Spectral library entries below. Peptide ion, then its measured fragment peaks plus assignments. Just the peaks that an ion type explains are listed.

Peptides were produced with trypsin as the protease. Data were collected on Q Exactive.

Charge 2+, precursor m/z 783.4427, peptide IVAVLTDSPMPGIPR
143.118 10 int VA-CO
171.112 12 int VA
175.119 29 y1
185.165 43 a2
213.160 74 b2
272.172 30 y2
284.196 100 b3
355.269 9 a4
383.264 27 b4
539.330 28 y5
767.422 51 y7
854.454 83 y8
969.478 45 y9
1070.527 96 y10
1183.613 77 y11
1282.691 4 y12
1353.715 17 y13
Estimated probability: 0.99